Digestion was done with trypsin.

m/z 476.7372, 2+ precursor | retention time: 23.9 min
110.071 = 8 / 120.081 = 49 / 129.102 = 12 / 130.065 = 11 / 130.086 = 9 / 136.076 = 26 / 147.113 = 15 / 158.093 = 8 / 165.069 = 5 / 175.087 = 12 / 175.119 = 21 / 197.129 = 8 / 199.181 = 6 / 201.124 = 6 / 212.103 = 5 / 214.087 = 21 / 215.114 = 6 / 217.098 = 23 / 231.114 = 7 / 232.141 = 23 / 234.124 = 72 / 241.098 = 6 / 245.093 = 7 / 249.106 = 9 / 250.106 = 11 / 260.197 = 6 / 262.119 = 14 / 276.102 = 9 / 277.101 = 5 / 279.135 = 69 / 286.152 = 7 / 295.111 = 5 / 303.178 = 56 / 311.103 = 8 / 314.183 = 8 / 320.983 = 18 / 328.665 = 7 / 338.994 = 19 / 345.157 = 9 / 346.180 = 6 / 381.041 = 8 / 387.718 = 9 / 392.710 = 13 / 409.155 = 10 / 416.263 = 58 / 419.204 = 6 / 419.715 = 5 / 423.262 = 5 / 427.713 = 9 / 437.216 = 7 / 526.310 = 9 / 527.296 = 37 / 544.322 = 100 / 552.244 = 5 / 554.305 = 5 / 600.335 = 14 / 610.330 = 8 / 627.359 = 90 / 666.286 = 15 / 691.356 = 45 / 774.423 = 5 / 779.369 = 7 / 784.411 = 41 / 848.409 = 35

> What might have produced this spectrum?
1. NFM(ox)QLAGR [0.99]

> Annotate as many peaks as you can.
544.32 y5; 627.36 y6-CH4SO; 234.12 a2; 416.26 y4; 303.18 y3; 120.08 immonium F; 691.36 y6; 527.30 y5-NH3; 232.14 y2; 175.12 y1; 262.12 b2; 409.16 b3; 276.10 M(ox)Q internal; 387.72 y7-CH4SO++; 345.16 b3-CH4SO; 314.18 y6-CH4SO++; 158.09 y1-NH3; 286.15 y3-NH3; 245.09 b2-NH3; 346.18 y6++; 215.11 y2-NH3; 419.72 y7++; 774.42 y7-CH4SO; 295.11 FM(ox) internal
Probably mixed in: SSLNDFDR, charge 2, m/z 477.22; its peaks: 437.22 y3; 552.24 y4; 666.29 y5; 779.37 y6